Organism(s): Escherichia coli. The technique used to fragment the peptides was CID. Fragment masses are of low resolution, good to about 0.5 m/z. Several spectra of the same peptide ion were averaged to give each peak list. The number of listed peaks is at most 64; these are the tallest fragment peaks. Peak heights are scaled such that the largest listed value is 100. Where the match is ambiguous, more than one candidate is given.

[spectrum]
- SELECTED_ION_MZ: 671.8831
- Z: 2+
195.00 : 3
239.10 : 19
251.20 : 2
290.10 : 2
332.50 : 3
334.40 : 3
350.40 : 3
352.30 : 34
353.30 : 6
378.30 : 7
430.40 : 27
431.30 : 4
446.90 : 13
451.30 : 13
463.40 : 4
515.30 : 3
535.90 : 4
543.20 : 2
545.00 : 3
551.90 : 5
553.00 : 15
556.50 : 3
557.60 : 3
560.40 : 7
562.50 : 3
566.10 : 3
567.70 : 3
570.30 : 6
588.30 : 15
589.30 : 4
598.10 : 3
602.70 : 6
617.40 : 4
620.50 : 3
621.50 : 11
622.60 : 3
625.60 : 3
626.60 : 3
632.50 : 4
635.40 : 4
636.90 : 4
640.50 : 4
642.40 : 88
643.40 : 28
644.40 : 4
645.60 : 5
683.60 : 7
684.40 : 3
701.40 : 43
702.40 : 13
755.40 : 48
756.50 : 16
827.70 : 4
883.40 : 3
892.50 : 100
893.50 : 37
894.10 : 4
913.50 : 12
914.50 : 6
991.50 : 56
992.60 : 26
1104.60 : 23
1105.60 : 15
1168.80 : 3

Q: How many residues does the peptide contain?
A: 12 amino acid residues.

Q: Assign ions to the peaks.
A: 430.40 y4 | 642.40 y6 +PD | 755.40 y7 +L | 378.30 y7^2 | 892.50 y8 +H | 446.90 y8^2 | 991.50 y9 +V | 1104.60 y10 +I | 553.00 y10^2 | 621.50 y11^2 +H | 239.10 b2 +TH | 352.30 b3 +I | 451.30 b4 +V | 588.30 b5 +H | 701.40 b6 +L | 913.50 b8 +PD | 570.30 b5-H2O | 560.40 a5 | 353.30 b3+i | 431.30 y4+i | 589.30 b5+i | 643.40 y6+i | 702.40 b6+i | 756.50 y7+i | 893.50 y8+i | 914.50 b8+i | 992.60 y9+i | 1105.60 y10+i

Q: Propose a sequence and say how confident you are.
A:
1. THIVHLPDAIAR (very strong)

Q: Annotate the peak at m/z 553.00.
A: mz=553.00; ion=y10^2; description=the last 10 residues (IVHLPDAIAR), charge 2+

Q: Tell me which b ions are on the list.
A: b2, b3, b4, b5, b6 and b8.

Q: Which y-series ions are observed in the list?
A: y4, y6, y7, y8, y9, y10 and y11.

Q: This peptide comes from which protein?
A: Trehalose-6-phosphate phosphatase (otsB, P31678), residues 93 to 104.